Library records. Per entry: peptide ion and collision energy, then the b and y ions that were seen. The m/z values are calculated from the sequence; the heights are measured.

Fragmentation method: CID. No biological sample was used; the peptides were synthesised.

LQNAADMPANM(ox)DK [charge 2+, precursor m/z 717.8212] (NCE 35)
BEGIN PEAKS
1288.5297(3.0) <b12>
1193.4926(46.0) <y11>
1173.5027(3.0) <b11>
1079.4496(13.0) <y10>
1026.4673(1.0) <b10>
1008.4125(41.0) <y9>
937.3754(41.0) <y8>
912.4244(3.0) <b9>
822.3484(35.0) <y7>
744.3345(23.0) <b7>
691.3079(100.0) <y6>
661.2792(5.0) <y12^2>
613.2940(20.0) <b6>
597.2499(8.0) <y11^2>
594.2552(2.0) <y5>
540.2285(1.0) <y10^2>
523.2181(8.0) <y4>
498.2671(8.0) <b5>
427.2299(11.0) <b4>
409.1751(4.0) <y3>
356.1928(5.0) <b3>
262.1397(3.0) <y2>
242.1499(10.0) <b2>
END PEAKS

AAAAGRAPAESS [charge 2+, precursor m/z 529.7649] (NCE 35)
BEGIN PEAKS
953.4799(1.0) <b11>
916.4483(10.0) <y10>
866.4479(73.0) <b10>
845.4112(16.0) <y9>
774.3741(46.0) <y8>
737.4053(17.0) <b9>
717.3526(5.0) <y7>
666.3682(4.0) <b8>
569.3154(51.0) <b7>
561.2515(13.0) <y6>
498.2783(15.0) <b6>
494.2463(5.0) <y11^2>
490.2144(43.0) <y5>
477.2436(100.0) <b11^2>
458.7278(60.0) <y10^2>
433.7276(37.0) <b10^2>
423.2092(10.0) <y9^2>
369.2063(3.0) <b9^2>
342.1772(2.0) <b5>
322.1245(3.0) <y3>
285.1557(14.0) <b4>
214.1186(12.0) <b3>
193.0819(19.0) <y2>
END PEAKS

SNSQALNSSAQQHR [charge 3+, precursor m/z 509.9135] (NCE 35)
BEGIN PEAKS
726.3641(2.0) <y6>
720.8505(2.0) <y13^2>
663.8291(100.0) <y12^2>
620.3130(27.0) <y11^2>
568.2950(1.0) <y4>
556.2838(34.0) <y10^2>
520.7653(21.0) <y9^2>
488.2100(4.0) <b5>
464.2232(5.0) <y8^2>
417.1729(1.0) <b4>
407.2017(2.0) <y7^2>
289.1143(4.0) <b3>
202.0822(12.0) <b2>
END PEAKS

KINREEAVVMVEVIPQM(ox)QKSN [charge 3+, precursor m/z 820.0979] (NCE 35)
BEGIN PEAKS
1610.8934(4.0) <b14>
1419.6970(1.0) <y12>
1398.7410(2.0) <b12>
1288.6566(2.0) <y11>
1269.6984(2.0) <b11>
1189.5881(5.0) <y10>
1170.6300(4.0) <b10>
1165.5958(6.0) <y20^2>
1163.6165(16.0) <b20^2>
1120.1005(19.0) <b19^2>
1109.0537(7.0) <y19^2>
1060.5455(7.0) <y9>
1056.0530(24.0) <b18^2>
1052.0322(8.0) <y18^2>
1039.5895(6.0) <b9>
992.0237(12.0) <b17^2>
973.9818(2.0) <y17^2>
961.4772(19.0) <y8>
940.5211(7.0) <b8>
918.5060(6.0) <b16^2>
854.4767(3.0) <b15^2>
848.3931(99.0) <y7>
844.9391(1.0) <y15^2>
841.4526(2.0) <b7>
809.4206(16.0) <y14^2>
805.9504(100.0) <b14^2>
770.4155(14.0) <b6>
759.8864(4.0) <y13^2>
751.3403(5.0) <y6>
749.4083(73.0) <b13^2>
710.3522(6.0) <y12^2>
699.8741(23.0) <b12^2>
644.8319(2.0) <y11^2>
641.3729(3.0) <b5>
635.3528(10.0) <b11^2>
623.2817(4.0) <y5>
595.2977(3.0) <y10^2>
585.8186(10.0) <b10^2>
530.7764(2.0) <y9^2>
520.2984(5.0) <b9^2>
481.2422(3.0) <y8^2>
476.2463(2.0) <y4>
470.7642(6.0) <b8^2>
424.7002(11.0) <y7^2>
348.1878(3.0) <y3>
END PEAKS

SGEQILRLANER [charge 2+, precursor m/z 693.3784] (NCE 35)
BEGIN PEAKS
1211.6378(64.0) <b11>
1082.5953(15.0) <b10>
984.5949(1.0) <y8>
968.5524(29.0) <b9>
897.5153(9.0) <b8>
871.5108(3.0) <y7>
784.4312(20.0) <b7>
758.4268(3.0) <y6>
649.8624(5.0) <y11^2>
628.3301(7.0) <b6>
621.3517(4.0) <y10^2>
606.3226(3.0) <b11^2>
602.3256(33.0) <y5>
556.8304(100.0) <y9^2>
515.2460(7.0) <b5>
492.8011(5.0) <y8^2>
489.2416(20.0) <y4>
484.7798(1.0) <b9^2>
449.2613(1.0) <b8^2>
436.2591(3.0) <y7^2>
418.2045(10.0) <y3>
402.1619(12.0) <b4>
304.1616(6.0) <y2>
274.1034(8.0) <b3>
END PEAKS

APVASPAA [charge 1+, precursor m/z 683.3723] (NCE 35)
BEGIN PEAKS
612.3351(4.0) <y7>
594.3246(29.0) <b7>
523.2875(6.0) <b6>
515.2824(2.0) <y6>
426.2347(100.0) <b5>
416.2140(10.0) <y5>
345.1768(21.0) <y4>
339.2027(6.0) <b4>
268.1656(15.0) <b3>
258.1448(25.0) <y3>
END PEAKS

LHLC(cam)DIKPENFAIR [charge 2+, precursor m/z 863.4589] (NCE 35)
BEGIN PEAKS
1551.7988(6.0) <b13>
1475.7675(14.0) <y12>
1438.7147(2.0) <b12>
1367.6776(2.0) <b11>
1362.6835(22.0) <y11>
1220.6093(2.0) <b10>
1202.6528(14.0) <y10>
1106.5663(6.0) <b9>
1087.6259(32.0) <y9>
977.5237(1.0) <b8>
974.5418(38.0) <y8>
880.4709(14.0) <b7>
846.4468(100.0) <y7>
806.9169(21.0) <y13^2>
776.4030(2.0) <b13^2>
752.3760(38.0) <b6>
749.3940(3.0) <y6>
738.3874(50.0) <y12^2>
681.8453(7.0) <y11^2>
639.2919(24.0) <b5>
620.3515(10.0) <y5>
601.8300(2.0) <y10^2>
544.3166(1.0) <y9^2>
524.2650(4.0) <b4>
506.3085(2.0) <y4>
364.2343(11.0) <b3>
359.2401(2.0) <y3>
251.1503(4.0) <b2>
END PEAKS

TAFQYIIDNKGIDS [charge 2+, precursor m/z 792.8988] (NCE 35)
BEGIN PEAKS
1412.7056(2.0) <y12>
1364.7208(32.0) <b12>
1265.6372(4.0) <y11>
1251.6368(23.0) <b11>
1194.6154(8.0) <b10>
1137.5786(22.0) <y10>
1066.5204(4.0) <b9>
974.5153(31.0) <y9>
952.4775(14.0) <b8>
861.4312(56.0) <y8>
837.4505(27.0) <b7>
748.3472(41.0) <y7>
742.3750(2.0) <y13^2>
740.3776(100.0) <b13^2>
724.3665(31.0) <b6>
706.8564(26.0) <y12^2>
682.8641(28.0) <b12^2>
633.3203(21.0) <y6>
626.3220(26.0) <b11^2>
611.2824(15.0) <b5>
519.2773(5.0) <y5>
448.2191(6.0) <b4>
431.2193(1.0) <y8^2>
391.1823(2.0) <y4>
320.1605(2.0) <b3>
END PEAKS